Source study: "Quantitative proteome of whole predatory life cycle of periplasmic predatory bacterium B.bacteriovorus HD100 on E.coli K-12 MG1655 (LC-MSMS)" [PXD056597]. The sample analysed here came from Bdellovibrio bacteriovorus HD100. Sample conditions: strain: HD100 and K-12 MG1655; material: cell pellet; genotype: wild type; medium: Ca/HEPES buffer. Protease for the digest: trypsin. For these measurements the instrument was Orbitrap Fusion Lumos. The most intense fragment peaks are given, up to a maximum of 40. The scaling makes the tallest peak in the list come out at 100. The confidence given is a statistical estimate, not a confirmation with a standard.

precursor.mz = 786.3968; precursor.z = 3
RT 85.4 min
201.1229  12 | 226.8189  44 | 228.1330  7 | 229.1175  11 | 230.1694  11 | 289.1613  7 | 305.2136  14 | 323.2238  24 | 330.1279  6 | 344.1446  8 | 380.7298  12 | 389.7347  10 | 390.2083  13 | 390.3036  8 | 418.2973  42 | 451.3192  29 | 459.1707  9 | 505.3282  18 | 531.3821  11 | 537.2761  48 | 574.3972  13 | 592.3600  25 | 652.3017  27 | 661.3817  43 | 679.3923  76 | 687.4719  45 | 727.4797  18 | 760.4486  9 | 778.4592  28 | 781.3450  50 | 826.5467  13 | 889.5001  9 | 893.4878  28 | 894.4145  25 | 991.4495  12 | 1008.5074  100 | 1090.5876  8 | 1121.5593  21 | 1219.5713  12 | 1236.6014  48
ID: [TMTpro]-LSSSVDDIDLNLEDFTNR, 99%
PTMs: a TMTpro tag on the N-terminus
Error: -1.4 ppm
Cleavages seen: 13 of 17
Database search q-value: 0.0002
Peak identities: {"1008.5074": "b7", "679.3923": "b4", "781.3450": "y6", "537.2761": "y4", "661.3817": "b4-H2O", "418.2973": "b1", "778.4592": "b5", "893.4878": "b6", "652.3017": "y5", "592.3600": "b3", "1121.5593": "y9", "505.3282": "b2", "305.2136": "intact tag", "390.2083": "y3", "201.1229": "internal-DI-CO", "991.4495": "y8-NH3", "229.1175": "internal-DI", "459.1707": "internal-DDID", "760.4486": "b5-H2O", "390.3036": "a1", "344.1446": "internal-DDI", "289.1613": "y2", "228.1330": "internal-LN", "330.1279": "internal-VDD"}